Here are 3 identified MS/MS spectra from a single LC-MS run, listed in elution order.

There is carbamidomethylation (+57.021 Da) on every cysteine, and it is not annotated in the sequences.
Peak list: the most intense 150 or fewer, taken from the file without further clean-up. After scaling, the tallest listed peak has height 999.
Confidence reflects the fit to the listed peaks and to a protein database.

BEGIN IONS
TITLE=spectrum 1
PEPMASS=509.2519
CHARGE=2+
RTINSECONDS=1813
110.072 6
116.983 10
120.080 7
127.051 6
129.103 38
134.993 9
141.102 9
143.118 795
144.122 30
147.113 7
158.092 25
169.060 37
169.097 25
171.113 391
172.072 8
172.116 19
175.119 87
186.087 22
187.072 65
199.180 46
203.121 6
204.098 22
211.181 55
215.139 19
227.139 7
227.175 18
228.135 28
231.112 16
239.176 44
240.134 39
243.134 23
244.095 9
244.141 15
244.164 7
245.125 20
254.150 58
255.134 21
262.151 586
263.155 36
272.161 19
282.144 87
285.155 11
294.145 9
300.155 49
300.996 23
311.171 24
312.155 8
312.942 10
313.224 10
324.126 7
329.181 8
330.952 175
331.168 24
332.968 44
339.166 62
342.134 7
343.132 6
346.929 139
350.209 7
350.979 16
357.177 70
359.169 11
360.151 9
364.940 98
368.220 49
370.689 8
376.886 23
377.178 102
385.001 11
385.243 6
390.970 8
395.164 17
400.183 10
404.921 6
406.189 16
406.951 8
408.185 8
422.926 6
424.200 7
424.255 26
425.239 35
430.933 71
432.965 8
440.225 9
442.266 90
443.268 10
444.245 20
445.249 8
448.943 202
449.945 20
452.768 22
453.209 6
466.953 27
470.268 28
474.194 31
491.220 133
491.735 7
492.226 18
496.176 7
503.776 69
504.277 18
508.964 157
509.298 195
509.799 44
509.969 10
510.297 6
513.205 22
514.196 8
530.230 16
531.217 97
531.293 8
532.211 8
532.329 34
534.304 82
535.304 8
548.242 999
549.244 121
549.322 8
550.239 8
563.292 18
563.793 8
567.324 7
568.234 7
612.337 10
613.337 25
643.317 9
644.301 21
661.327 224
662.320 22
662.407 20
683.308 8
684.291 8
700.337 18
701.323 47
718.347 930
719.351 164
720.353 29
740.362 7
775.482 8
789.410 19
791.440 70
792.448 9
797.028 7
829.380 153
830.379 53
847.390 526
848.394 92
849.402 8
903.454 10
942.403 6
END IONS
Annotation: y1 +R 175.119; y2 +S 262.151; y3 +D 377.178; y4 +N 491.220; y5 +G 548.242; y6 +L 661.327; y6++ 331.168; y7 +G 718.347; y8 +E 847.390; y8++ 424.200; b2 +GL 171.113; b3 +E 300.155; b4 +G 357.177; y1-NH3 158.092; y2-H2O 244.141; y2-NH3 245.125; y3-H2O 359.169; y3-NH3 360.151; y4-NH3 474.194; y5-H2O 530.230; y5-NH3 531.217; y6-H2O 643.317; y6-NH3 644.301; y7-H2O 700.337; y7-NH3 701.323; y8-H2O 829.380; b3-H2O 282.144; b4-H2O 339.166; a2 143.118; a3 272.161; a4 329.181; internal EG-H2O 169.060; internal GN 172.072; internal EG 187.072; internal LE-CO 215.139; internal GLG 228.135; internal LE 243.134; internal LGN 285.155; internal LGND 400.183; a2 iso1 144.122; b2 iso1 172.116; y2 iso1 263.155; y4 iso1 492.226; y5 iso1 549.244; y7 iso1 719.351; y7 iso2 720.353; y8-H2O iso1 830.379; y8 iso1 848.394; y8 iso2 849.402
Top candidate: GLEGLGNDSR (secure, 99%)
Theoretical neutral mass: 1016.4887 Da; Intensity explained: 69%; Precursor neutral mass: 1016.489 Da

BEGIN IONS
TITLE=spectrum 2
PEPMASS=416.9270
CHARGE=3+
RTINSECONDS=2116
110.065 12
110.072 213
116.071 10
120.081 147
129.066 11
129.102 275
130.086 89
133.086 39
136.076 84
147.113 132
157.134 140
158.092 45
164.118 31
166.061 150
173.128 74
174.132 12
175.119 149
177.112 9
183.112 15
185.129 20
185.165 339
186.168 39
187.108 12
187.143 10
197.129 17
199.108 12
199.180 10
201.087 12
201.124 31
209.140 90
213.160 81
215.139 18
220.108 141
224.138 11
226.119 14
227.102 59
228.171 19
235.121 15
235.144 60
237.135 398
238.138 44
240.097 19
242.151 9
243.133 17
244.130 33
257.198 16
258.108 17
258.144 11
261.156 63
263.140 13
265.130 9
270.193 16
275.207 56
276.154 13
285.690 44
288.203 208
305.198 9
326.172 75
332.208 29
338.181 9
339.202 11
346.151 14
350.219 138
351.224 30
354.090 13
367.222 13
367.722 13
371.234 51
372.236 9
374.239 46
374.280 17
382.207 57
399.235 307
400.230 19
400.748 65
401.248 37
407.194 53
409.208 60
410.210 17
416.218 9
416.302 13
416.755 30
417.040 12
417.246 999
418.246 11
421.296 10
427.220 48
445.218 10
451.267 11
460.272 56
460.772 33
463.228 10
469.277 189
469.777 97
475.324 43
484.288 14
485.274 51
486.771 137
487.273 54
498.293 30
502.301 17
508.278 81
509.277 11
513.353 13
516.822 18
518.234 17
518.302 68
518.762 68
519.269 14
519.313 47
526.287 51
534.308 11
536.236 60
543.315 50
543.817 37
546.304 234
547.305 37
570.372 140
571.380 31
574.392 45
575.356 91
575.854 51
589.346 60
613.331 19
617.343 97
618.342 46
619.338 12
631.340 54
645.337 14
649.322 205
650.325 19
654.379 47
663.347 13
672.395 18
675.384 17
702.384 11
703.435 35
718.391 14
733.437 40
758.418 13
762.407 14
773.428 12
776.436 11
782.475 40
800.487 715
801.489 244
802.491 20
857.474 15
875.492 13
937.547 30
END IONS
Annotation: y1 +K 147.113; y2 +K 275.207; y3 +V 374.280; y4 +T 475.324; y5 +V 574.392; y6 +E 703.435; y7 +P 800.487; y7++ 400.748; y8 +H 937.547; y8++ 469.277; y10++ +IV 575.356; b2 +VI 213.160; b6 675.384; b8 +VT 875.492; y1-H2O 129.102; y1-NH3 130.086; y2-H2O 257.198; y7-H2O 782.475; y8-H2O++ 460.272; a2 185.165; internal PEV 326.172; internal IVH 350.219; internal PEVT 427.220; internal VHPE 463.228; internal PEVTV 526.287; internal PEVTVK 654.379; imm(H) 110.072; a2 iso1 186.168; internal IVH iso1 351.224; y7++ iso1 401.248; y8-H2O++ iso1 460.772; y8++ iso1 469.777; y10++ iso1 575.854; y7 iso1 801.489; y7 iso2 802.491
Top candidate: VIVHPEVTVKK (secure, 99%)
Theoretical neutral mass: 1247.7602 Da; Intensity explained: 36%; Precursor neutral mass: 1247.759 Da

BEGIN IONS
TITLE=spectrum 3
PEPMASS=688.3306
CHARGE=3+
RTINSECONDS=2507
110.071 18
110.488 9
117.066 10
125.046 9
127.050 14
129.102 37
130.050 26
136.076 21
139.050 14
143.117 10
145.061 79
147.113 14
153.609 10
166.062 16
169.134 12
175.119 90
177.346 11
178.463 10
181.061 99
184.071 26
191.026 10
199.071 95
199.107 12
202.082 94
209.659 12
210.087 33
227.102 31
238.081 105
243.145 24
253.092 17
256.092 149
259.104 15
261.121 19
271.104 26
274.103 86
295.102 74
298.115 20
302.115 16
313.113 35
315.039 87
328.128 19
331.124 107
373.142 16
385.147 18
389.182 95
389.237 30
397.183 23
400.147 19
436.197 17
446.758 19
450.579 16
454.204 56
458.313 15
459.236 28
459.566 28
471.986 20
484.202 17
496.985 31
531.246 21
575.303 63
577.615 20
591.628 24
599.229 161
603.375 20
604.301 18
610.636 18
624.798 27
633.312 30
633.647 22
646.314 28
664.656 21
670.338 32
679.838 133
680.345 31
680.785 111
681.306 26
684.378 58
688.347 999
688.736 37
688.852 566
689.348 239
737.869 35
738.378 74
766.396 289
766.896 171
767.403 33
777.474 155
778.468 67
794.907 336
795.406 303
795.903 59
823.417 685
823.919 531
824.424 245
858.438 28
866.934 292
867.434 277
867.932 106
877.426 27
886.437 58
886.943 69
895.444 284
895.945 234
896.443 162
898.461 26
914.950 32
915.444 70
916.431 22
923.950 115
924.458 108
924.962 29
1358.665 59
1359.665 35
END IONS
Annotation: y1 +R 175.119; y6 777.474; y6++ 389.237; y9++ +QED 575.303; y13++ 766.396; y14++ +G 794.907; y15++ +G 823.417; y16++ +S 866.934; y17++ +G 895.444; y18++ +G 923.950; b1 +[Acetyl]-S 130.050; b3 +SG 274.103; b4 +G 331.124; y11-NH3 1358.665; y11-NH3++ 679.838; y17-H2O++ 886.437; y18-H2O++ 914.950; y18-NH3++ 915.444; b2-H2O 199.071; b3-H2O 256.092; b4-H2O 313.113; b5-H2O 400.147; internal SG-CO 117.066; internal SG-H2O 127.050; internal SG 145.061; internal SGG-H2O 184.071; internal PE-CO 199.107; internal SGG 202.082; internal PE 227.102; internal GGSG 259.104; internal PEQE 484.202; internal PEQED 599.229; y11-NH3++ iso1 680.345; y13++ iso1 766.896; y13++ iso2 767.403; y14++ iso1 795.406; y14++ iso2 795.903; y15++ iso1 823.919; y15++ iso2 824.424; y16++ iso1 867.434; y16++ iso2 867.932; y17-H2O++ iso1 886.943; y17++ iso1 895.945; y17++ iso2 896.443; y18++ iso1 924.458; y18++ iso2 924.962; y11-NH3 iso1 1359.665
Top candidate: [Acetyl]-SSGGSGGGVPEQEDSVLFRR (secure, 99%)
Theoretical neutral mass: 2061.9716 Da; Intensity explained: 62%; Precursor neutral mass: 2061.970 Da

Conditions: The sample analysed here came from Homo sapiens. The technique used to fragment the peptides was HCD.